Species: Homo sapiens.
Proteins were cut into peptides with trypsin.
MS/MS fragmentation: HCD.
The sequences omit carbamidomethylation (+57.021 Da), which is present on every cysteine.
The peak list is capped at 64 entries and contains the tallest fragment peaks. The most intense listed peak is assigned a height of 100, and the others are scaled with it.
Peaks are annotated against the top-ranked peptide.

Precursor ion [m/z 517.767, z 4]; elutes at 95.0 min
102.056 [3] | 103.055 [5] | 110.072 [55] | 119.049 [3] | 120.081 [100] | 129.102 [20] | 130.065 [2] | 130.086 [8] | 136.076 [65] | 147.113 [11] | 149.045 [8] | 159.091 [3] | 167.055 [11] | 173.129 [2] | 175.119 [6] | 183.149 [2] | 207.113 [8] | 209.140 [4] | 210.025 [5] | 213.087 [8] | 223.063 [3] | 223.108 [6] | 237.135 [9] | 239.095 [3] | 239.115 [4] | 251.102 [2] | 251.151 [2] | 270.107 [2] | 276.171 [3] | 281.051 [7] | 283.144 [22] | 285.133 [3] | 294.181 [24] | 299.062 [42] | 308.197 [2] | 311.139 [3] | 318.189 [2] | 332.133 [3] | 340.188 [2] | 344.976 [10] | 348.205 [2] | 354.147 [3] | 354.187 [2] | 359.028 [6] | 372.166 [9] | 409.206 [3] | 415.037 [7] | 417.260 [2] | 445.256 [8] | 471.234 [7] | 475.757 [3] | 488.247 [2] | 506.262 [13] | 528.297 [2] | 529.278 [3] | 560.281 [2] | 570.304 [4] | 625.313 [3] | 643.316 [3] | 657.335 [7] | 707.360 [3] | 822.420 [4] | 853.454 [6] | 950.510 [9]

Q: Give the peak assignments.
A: Imm-H at 110.072, Imm-F at 120.081, y1-H2O at 129.102, y1-NH3 at 130.086, Imm-Y at 136.076, y1 at 147.113, internal HV-CO at 209.140, internal PD at 213.087, internal YS-CO at 223.108, internal HV at 237.135, internal HT at 239.115, internal YS at 251.102, internal LH at 251.151, y2-H2O at 276.171, a2 at 283.144, internal FH at 285.133, y2 at 294.181, internal PPL at 308.197, b2 at 311.139, internal PLH at 348.205, internal SFH at 372.166, y3 at 409.206, internal PPLH at 445.256, internal SFHV at 471.234, y8++ at 475.757, y4-H2O at 488.247, y4 at 506.262, internal PLHPD at 560.281, y5-H2O at 625.313, y5 at 643.316, internal PPLHPD at 657.335, y7 at 853.454, y8 at 950.510

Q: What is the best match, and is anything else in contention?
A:
* FYSFHVVHTPPLHPDFK	0.99

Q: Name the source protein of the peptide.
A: Perforin-1 (PRF1, P14222), residues 178 to 194.

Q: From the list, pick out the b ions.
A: b2.

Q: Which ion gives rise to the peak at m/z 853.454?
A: Identity of m/z 853.454: y7 - the last 7 residues (PLHPDFK), charge 1+.